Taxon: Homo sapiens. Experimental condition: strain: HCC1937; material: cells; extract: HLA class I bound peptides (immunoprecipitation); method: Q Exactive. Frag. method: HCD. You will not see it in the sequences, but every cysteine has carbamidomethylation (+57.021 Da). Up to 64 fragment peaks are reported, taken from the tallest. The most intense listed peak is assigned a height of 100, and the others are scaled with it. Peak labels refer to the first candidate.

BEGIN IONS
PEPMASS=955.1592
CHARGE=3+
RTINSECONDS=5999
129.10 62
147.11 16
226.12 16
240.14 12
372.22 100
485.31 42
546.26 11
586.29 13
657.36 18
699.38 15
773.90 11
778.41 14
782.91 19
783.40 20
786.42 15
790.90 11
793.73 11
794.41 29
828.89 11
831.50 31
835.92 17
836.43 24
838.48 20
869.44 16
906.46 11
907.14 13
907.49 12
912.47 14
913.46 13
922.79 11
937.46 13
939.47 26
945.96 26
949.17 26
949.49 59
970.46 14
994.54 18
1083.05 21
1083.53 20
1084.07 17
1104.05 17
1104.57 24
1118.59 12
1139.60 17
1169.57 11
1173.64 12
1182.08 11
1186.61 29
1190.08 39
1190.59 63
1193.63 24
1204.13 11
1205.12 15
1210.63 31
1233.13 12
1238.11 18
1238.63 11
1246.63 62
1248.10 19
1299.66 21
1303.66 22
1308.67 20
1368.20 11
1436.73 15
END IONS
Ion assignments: {"147.11": "y1 +K", "372.22": "y3 +PQ", "485.31": "y4 +I", "657.36": "y6 +GD", "794.41": "y7 +H", "907.49": "y8 +L", "994.54": "y9 +S", "1193.63": "y11 +AQ", "1308.67": "y12 +D", "1436.73": "y13 +Q", "782.91": "y14²⁺ +K", "1083.05": "y20²⁺", "1139.60": "y21²⁺ +L", "1204.13": "y22²⁺ +E", "1303.66": "y24²⁺ +AQ", "869.44": "y24³⁺", "1368.20": "y25²⁺ +E", "912.47": "y25³⁺", "586.29": "b5", "699.38": "b6 +L", "1299.66": "b12", "778.41": "b14²⁺ +KQ", "835.92": "b15²⁺ +D", "1104.05": "b20²⁺", "1190.08": "b22²⁺ +GD", "1246.63": "b23²⁺ +I", "129.10": "y1-H2O", "1104.57": "y10-H2O", "773.90": "y14-H2O²⁺", "240.14": "b2-H2O", "1169.57": "b11-NH3", "970.46": "b18-NH3²⁺", "1238.11": "b23-NH3²⁺", "949.17": "precursor-H2O³⁺", "949.49": "precursor-NH3³⁺", "226.12": "int PQ", "783.40": "y14²⁺+i", "1190.59": "b22²⁺+i"}
Shortlist:
#1 KEAQELSQNSAIKQDAQSLHGDIPQK (confidence 99%)
Modifications: none | Calculated mass: 2862.4472 Da | Mass error: +3.0 ppm | Cleavages seen: 16 of 25 | From protein: Nucleolar RNA helicase 2 (DDX21, Q9NR30) | Species: Homo sapiens | Precursor neutral mass: 2862.456 Da | Order not fixed by the main ion series: A3-Q4, S7-I12, A16-Q17, G21-D22, P24-Q25